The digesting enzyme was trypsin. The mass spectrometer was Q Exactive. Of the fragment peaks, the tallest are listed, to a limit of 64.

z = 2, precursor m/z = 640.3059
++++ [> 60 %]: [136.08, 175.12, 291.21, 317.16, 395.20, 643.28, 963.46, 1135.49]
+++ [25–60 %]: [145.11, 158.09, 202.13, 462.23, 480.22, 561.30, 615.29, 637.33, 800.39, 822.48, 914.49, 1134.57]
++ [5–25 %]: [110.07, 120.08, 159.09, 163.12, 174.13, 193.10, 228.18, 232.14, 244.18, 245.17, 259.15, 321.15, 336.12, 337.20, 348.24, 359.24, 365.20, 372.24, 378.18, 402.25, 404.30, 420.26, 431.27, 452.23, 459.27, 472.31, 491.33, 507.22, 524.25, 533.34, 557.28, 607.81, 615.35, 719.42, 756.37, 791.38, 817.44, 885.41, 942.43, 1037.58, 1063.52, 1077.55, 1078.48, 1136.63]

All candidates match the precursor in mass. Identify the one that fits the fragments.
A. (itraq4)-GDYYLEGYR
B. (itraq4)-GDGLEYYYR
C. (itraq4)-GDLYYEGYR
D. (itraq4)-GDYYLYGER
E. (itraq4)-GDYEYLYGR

Selected: A, (itraq4)-GDYYLEGYR. b and y ions matched in the spectrum: 14 for A, 6 for B, 10 for C, 11 for D and 10 for E.

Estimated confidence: 99%
Marked peaks:
| m/z | ion |
|---|---|
| 136.08 | Y immonium |
| 145.11 | cleaved tag |
| 158.09 | y1-NH3 |
| 174.13 | a1 |
| 175.12 | y1 |
| 202.13 | b1 |
| 317.16 | b2 |
| 321.15 | y2-NH3 |
| 378.18 | y3-NH3 |
| 395.20 | y3 |
| 452.23 | a3 |
| 480.22 | b3 |
| 507.22 | y4-NH3 |
| 524.25 | y4 |
| 615.29 | a4 |
| 637.33 | y5 |
| 643.28 | b4 |
| 756.37 | b5 |
| 800.39 | y6 |
| 885.41 | b6 |
| 942.43 | b7 |
| 963.46 | y7 |
| 1078.48 | y8 |